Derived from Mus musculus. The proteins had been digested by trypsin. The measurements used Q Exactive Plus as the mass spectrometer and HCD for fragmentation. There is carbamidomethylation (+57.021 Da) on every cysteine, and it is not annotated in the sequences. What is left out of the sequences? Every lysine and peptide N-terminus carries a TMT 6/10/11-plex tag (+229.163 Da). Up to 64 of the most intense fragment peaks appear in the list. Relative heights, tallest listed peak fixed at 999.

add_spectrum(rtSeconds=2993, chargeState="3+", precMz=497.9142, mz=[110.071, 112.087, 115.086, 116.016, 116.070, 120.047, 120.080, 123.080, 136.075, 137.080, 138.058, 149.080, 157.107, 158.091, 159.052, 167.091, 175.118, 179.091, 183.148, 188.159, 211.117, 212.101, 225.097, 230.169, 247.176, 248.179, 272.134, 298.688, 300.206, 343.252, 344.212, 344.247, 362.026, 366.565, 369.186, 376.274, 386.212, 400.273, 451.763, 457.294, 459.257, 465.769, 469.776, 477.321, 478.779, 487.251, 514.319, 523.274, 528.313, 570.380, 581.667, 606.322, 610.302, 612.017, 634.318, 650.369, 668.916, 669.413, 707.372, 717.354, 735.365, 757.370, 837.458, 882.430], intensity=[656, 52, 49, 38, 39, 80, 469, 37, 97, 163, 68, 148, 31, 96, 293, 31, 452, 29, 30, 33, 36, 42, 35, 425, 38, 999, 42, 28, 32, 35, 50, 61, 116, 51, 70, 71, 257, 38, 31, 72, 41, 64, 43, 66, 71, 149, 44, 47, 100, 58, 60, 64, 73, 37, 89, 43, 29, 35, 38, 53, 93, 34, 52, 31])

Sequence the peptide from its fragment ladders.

For precursor m/z 497.9142 and charge 3+: neutral mass 1490.721 Da.

Reading the y ions from the C-terminus, with water plus a proton (19.018) as the start:
y1 175.118: +156.100 = R
y3 386.212: +211.094 = a gap that may be N + P (this step gives no order)
y4 523.274: +137.062 = H
y5 610.302: +87.028 = S
y6 757.370: +147.068 = F
The gap from the last y ion to the whole peptide (MH+) is 734.36, which corresponds to an open gap

b ions, from the N-terminus, starting at a proton (1.007):
b2 487.251: +486.244 = a gap that may be C(+57.02) + P, after taking off the terminal +229.16 (this step gives no order)
b3 634.318: +147.067 = F
b4 735.365: +101.047 = T
b5 882.430: +147.065 = F

Sequence with mass gaps: [gap 486.244]FTFSH[gap 211.094]R.

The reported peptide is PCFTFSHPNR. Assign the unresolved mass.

[TMT6plex]-PC[Carbamidomethyl] accounts for the 486.244 gap (calc. 486.246).
PN accounts for the 211.094 gap (calc. 211.096).
Peptide mass: 1490.729 Da (calculated).

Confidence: confident, 99%
Annotated peaks:
175.118: y1
386.212: y3
523.274: y4
610.302: y5
757.370: y6
487.251: b2
634.318: b3
735.365: b4
882.430: b5
157.107: y1-H2O
158.091: y1-NH3
272.134: y2-NH3
369.186: y3-NH3
717.354: b4-H2O
459.257: a2
606.322: a3
707.372: a4
110.071: immonium H
112.087: immonium R-NH3
120.080: immonium F
230.169: tag ion